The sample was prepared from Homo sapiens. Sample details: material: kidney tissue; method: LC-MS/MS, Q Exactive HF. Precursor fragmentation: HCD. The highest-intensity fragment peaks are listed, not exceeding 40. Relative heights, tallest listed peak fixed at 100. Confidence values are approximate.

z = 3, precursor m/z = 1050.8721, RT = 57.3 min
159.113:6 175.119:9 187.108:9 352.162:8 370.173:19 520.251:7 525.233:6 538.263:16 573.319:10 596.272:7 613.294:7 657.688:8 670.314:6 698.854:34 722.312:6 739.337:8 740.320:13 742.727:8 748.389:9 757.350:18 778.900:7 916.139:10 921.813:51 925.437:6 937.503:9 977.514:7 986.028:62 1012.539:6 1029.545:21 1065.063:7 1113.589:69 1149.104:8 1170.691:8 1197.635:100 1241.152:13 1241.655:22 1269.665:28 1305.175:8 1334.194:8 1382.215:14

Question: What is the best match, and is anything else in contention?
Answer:
1. SVSNPGAGSPAPASPPPLAVPGTEGRPEPVAMR (firm)

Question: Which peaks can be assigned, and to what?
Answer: y1 (175.119), y5 (573.319), y9 (1012.539), y13++ (698.854), y14++ (748.389), y18++ (937.503), y19++ (986.028), y20++ (1029.545), y21++ (1065.063), y22++ (1113.589), y23++ (1149.104), y24++ (1197.635), y25++ (1241.152), y26++ (1269.665), y27++ (1305.175), y29++ (1382.215), b2 (187.108), b7 (613.294), b8 (670.314), b9 (757.350), b11 (925.437), y19-NH3++ (977.514), b4-H2O (370.173), b6-NH3 (525.233), b7-NH3 (596.272), b9-H2O (739.337), b9-NH3 (740.320), a2 (159.113), y25++ isotope (1241.655)

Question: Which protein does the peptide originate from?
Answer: Trafficking protein particle complex subunit 12 (TRAPPC12, Q8WVT3), residues 234 to 266.